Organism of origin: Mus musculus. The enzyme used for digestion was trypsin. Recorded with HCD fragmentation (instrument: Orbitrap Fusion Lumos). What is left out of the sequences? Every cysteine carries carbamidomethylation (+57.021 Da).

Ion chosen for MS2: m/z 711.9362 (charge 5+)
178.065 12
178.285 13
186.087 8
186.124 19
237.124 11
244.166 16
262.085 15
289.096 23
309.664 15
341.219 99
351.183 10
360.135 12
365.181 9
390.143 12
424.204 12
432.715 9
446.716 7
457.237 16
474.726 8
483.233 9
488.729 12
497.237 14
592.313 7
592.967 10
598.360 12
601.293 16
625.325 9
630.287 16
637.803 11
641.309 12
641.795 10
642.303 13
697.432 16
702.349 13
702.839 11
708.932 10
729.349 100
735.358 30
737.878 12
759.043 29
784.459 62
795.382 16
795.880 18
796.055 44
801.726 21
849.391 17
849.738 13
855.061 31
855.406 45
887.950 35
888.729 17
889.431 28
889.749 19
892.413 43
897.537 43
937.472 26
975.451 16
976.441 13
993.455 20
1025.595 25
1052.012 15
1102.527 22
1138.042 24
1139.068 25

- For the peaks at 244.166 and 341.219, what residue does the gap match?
  The observed gap, 97.053, agrees with the residue mass of proline (P), 97.053.

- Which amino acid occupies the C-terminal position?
  That is lysine (K).

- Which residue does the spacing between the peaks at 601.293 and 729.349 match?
  The gap comes to 128.056. The residue that fits is glutamine (Q), residue mass 128.059.

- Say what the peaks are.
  {"y_2": 244.166, "y_3": 341.219, "y_5": 598.360, "y_6": 697.432, "y_7": 784.459, "y_8": 897.537, "y_9": 1025.595, "y_13++": 737.878, "y_14++": 795.382, "y_16++": 887.950, "y_17++": 937.472, "y_17+++": 625.325, "y_19++": 1052.012, "y_20++": 1102.527, "y_20+++": 735.358, "y_21++": 1138.042, "y_21+++": 759.043, "y_22+++": 801.726, "y_23+++": 855.061, "b_5": 457.237, "b_7": 601.293, "b_8": 729.349, "b_8++": 365.181, "b_9": 892.413, "b_9++": 446.716, "b_10": 993.455, "b_10++": 497.237, "b_10-H2O": 975.451, "b_10-NH3": 976.441, "b_10-NH3++": 488.729, "int. GQ": 186.087, "int. GK": 186.124, "int. TC": 262.085, "int. CQ": 289.096, "int. CQA": 360.135, "int. TCQ": 390.143, "y_14++ 13C": 795.880}

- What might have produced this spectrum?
  VGKGDSGQYTCQATNDVGKDMCSAQLSVKEPPK
Certainty: very high, 99%

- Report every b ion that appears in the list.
  b5, b7, b8, b9 and b10.

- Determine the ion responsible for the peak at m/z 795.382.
  The signal at m/z 795.382 corresponds to y_14++, namely the last 14 residues (DMCSAQLSVKEPPK), charge 2+.

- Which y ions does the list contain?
  y2, y3, y5, y6, y7, y8, y9, y13, y14, y16, y17, y19, y20, y21, y22 and y23.

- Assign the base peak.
  At m/z 729.349: b_8, corresponding to the first 8 residues (VGKGDSGQ), charge 1+.